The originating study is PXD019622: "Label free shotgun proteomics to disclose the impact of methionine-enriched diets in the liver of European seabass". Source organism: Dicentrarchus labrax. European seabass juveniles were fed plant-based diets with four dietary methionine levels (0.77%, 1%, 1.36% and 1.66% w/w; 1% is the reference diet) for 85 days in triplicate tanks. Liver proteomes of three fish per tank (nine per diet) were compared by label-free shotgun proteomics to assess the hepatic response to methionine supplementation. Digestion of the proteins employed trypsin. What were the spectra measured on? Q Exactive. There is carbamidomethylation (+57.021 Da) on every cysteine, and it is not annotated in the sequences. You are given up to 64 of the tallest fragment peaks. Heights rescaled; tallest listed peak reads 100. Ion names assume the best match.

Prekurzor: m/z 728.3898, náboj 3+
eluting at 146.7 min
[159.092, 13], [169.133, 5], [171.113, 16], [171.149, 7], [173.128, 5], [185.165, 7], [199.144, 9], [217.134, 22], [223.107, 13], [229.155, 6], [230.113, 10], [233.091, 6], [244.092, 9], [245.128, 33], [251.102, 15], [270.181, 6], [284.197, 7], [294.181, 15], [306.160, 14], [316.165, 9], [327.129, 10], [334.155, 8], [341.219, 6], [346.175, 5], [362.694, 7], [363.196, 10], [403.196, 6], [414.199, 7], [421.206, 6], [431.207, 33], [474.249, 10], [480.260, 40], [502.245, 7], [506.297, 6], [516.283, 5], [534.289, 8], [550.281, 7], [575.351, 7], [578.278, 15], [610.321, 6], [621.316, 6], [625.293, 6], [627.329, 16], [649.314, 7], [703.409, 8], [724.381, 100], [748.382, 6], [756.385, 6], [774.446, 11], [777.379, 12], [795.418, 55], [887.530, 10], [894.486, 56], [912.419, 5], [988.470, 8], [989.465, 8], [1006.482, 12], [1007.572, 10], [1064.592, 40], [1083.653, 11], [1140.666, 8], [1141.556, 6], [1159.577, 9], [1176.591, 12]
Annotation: 294.181 = y2 +FK, 480.260 = y3 +W, 627.329 = y4 +F, 724.381 = y5 +P, 362.694 = y5^2+, 795.418 = y6 +A, 894.486 = y7 +V, 1007.572 = y8 +I, 1064.592 = y9 +G, 251.102 = b2 +YS, 421.206 = b4 +IG, 534.289 = b5 +L, 777.379 = b7 +NE, 1006.482 = b9 +TQ, 1176.591 = b11 +LG, 233.091 = b2-H2O, 346.175 = b3-H2O, 403.196 = b4-H2O, 516.283 = b5-H2O, 988.470 = b9-H2O, 989.465 = b9-NH3, 223.107 = a2, 506.297 = a5, 171.113 = internal IG, 217.134 = internal PF-CO, 230.113 = internal TQ, 244.092 = internal NE, 245.128 = internal PF, 270.181 = internal GIV, 284.197 = internal IGL, 306.160 = internal FW-CO, 316.165 = internal APF, 334.155 = internal FW, 341.219 = internal GIVA, 414.199 = internal GLNE, 431.207 = internal PFW, 502.245 = internal APFW, 578.278 = internal PFWF, 159.092 = imm(W)
Peptide call: YSIGLNETQLGIVAPFWFK
Estimated confidence: high
Theoretical neutral mass: 2182.1463 Da
Precursor mass error: +0.6 ppm
Intensity explained: 78%
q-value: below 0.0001
Protein: Enoyl-CoA delta isomerase 1, mitochondrial (eci1, A0A8C4HH04)
Taxon: Dicentrarchus labrax
Measured neutral mass: 2182.148 Da